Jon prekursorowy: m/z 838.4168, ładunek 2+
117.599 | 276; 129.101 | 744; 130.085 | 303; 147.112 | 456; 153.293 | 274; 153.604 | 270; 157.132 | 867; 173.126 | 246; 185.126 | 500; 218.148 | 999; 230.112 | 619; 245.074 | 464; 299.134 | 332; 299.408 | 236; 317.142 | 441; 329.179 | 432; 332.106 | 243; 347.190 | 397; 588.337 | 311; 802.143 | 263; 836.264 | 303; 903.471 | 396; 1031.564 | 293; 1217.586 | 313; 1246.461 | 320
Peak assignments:
- 147.11: y1 +K
- 218.15: y2 +A
- 347.19: y3 +E
- 903.47: y9
- 1031.56: y10 +K
- 185.13: b2 +AL
- 129.10: y1-H2O
- 130.09: y1-NH3
- 329.18: y3-H2O
- 157.13: a2
- 245.07: internal DE
- 332.11: internal TDD
Sequence: ALTDDEKSDLGAIEAK
Certainty: probable, 90%
Mods: none; Elemental formula: C70H118N18O29; Calculated monoisotopic mass: 1674.8312 Da; Explained intensity: 59%; Bond coverage: 6 of 15; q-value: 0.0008; Protein: Periplasmic heavy metal sensor (NITMOv2_3763, A0A0K2GH25); Species: Nitrospira moscoviensis

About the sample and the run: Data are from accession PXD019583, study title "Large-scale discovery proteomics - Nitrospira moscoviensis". The sample was sourced from Nitrospira moscoviensis. Soluble proteins: bead/sonication lysis, TCA precipitation, urea, DTT/IAM, trypsin, high pH RP fractionation (8 fractions). Membranes: French press, ultracentrifugation, DDM solubilisation, LysC/trypsin/chymotrypsin digests, Oasis HLB. Nano-LC DDA on Q Exactive Plus, duplicate injections. Sample details: run type: fraction series; strain: M-1; genome: NZ_CP011801.1; material: cells; medium: NOB mineral salts medium with nitrite; setting: membrane bioreactor, steady state; extract: soluble protein fraction, high pH reversed-phase fractionated; fraction: high pH fraction 1. Proteins were digested with trypsin.